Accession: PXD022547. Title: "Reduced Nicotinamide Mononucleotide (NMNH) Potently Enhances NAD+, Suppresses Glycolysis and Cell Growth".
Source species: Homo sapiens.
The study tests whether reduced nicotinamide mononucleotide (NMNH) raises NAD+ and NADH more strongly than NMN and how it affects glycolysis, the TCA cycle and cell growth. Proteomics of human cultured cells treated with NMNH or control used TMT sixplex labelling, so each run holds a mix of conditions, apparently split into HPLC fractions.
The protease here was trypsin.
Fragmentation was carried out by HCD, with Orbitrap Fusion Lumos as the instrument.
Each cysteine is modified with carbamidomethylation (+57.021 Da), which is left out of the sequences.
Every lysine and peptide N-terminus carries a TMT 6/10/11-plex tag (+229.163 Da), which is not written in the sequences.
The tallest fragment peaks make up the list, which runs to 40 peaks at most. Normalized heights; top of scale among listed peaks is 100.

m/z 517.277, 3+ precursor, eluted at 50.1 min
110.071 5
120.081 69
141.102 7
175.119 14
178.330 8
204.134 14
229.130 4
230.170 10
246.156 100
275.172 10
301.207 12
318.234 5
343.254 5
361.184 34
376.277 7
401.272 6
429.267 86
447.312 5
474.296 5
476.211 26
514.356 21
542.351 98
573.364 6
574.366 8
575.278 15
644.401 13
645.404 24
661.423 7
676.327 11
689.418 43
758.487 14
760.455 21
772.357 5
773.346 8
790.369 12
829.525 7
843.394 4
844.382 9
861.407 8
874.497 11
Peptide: AQIFANTVDN(deam)AR
Estimated confidence: almost certain
PTMs: deamidation on N10
Molecular formula: C64[13C]4H109N18[15N]O22
Monoisotopic mass: 1548.8099 Da
Share of listed intensity explained: 82%
Cleavages seen: 11 of 11
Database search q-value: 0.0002
Stretches of unproven order: none
Marked peaks: 120.081 is imm(F) | 175.119 is y1 | 229.130 is y2-17 | 230.170 is cleaved tag | 246.156 is y2 | 301.207 is b1 | 361.184 is y3 | 401.272 is a2 | 429.267 is b2 | 476.211 is y4 | 514.356 is a3 | 542.351 is b3 | 575.278 is y5 | 661.423 is a4 | 676.327 is y6 | 689.418 is b4 | 760.455 is b5 | 772.357 is y7-18 | 773.346 is y7-17 | 790.369 is y7 | 843.394 is y8-18 | 844.382 is y8-17 | 861.407 is y8 | 874.497 is b6